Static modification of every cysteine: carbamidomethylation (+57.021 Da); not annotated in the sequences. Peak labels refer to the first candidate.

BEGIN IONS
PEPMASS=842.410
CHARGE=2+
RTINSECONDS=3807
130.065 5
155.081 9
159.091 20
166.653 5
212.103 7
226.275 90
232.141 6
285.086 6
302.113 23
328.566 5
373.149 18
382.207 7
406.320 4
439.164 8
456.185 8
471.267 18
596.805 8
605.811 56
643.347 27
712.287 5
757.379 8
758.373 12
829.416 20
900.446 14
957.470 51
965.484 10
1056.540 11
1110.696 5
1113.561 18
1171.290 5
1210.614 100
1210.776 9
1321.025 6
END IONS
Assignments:
int(PG) 155.081
imm W 159.091
y2+ 232.141
b2+ 302.113
b3+ 373.149
int(PGVGA) 382.207
b4-H2O+ 456.185
y5+ 471.267
y14-H2O++ 596.805
y14++ 605.811
y7+ 643.347
y8+ 758.373
y9+ 829.416
y10+ 900.446
y11+ 957.470
y12+ 1056.540
y13+ 1113.561
y14+ 1210.614
Sequence: WDATPGVGAADATPAAGR
Confidence: firm
Other candidates: none
Modifications: none
Molecular formula: C72H110N22O25
Calculated monoisotopic mass: 1682.8012 Da
Share of listed intensity explained: 70%
Taxon: Chlamydomonas reinhardtii
Observed mass: 1682.805 Da
Residues the ladder does not order: W1-D2, A12-T13, P14-A16, G17-R18

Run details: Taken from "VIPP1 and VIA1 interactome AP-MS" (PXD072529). Organisms in this study: Synechocystis sp. PCC 6803 and Chlamydomonas reinhardtii. Experimental condition: extract: co-immunoprecipitation eluate, in-gel trypsin digest. Digestion protease: trypsin. MS/MS fragmentation: HCD.